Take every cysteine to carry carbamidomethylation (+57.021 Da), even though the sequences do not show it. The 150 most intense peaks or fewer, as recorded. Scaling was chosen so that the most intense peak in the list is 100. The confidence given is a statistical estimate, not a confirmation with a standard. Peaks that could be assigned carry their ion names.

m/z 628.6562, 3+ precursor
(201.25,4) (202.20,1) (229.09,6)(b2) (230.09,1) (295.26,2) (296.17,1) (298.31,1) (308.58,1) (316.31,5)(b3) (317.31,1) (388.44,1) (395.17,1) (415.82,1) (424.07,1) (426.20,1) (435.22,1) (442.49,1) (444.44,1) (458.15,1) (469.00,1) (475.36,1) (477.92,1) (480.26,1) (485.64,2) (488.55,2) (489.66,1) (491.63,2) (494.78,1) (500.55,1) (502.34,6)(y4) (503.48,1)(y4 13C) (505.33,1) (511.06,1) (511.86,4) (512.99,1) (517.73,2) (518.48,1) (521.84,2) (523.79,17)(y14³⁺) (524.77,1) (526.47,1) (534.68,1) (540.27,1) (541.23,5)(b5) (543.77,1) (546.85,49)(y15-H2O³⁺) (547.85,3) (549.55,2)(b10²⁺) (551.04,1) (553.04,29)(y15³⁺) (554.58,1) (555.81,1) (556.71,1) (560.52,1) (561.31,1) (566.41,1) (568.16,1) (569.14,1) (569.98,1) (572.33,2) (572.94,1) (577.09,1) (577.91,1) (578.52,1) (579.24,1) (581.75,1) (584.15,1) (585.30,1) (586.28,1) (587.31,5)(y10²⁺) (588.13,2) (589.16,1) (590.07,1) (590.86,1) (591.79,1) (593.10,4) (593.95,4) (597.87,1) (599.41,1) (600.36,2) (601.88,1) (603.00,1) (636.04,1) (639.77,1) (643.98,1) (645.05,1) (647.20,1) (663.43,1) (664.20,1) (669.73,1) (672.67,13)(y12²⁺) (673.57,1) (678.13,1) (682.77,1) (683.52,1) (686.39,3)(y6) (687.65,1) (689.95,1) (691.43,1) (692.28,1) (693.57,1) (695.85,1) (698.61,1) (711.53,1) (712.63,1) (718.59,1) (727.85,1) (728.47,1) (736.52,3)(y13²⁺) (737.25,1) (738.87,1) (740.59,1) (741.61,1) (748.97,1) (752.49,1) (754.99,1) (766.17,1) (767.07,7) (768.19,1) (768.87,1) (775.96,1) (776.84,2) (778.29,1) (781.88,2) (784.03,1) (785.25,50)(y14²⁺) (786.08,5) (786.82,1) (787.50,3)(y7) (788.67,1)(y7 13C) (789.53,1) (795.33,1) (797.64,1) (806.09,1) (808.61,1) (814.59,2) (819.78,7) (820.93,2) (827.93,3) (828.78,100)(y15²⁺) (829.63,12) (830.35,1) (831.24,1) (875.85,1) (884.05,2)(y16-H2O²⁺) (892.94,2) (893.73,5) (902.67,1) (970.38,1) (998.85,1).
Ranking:
* VESPQGLRDDTALNNVR - 99%
Formula: C77H130N26O29
Cleavages seen: 8 of 16
Organism: Gallus gallus
Order taken from the database: V1-E2, G6-L7, R8-D10, A12-L13, N14-R17

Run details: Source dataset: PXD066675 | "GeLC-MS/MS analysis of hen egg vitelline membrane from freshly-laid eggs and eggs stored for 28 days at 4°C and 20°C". Sample source (organism): Gallus gallus. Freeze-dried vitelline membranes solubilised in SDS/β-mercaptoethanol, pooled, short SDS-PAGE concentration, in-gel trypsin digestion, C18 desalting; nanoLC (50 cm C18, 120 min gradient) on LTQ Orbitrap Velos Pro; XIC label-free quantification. Recorded for this sample: strain: Lohmann Tradition laying hens; material: egg vitelline membrane; time: 28 days storage; treatment: storage at 20 °C. Peptides were generated by digestion with trypsin. MS/MS acquired on LTQ Orbitrap Velos. MS2 resolution: low (0.5 m/z tolerance).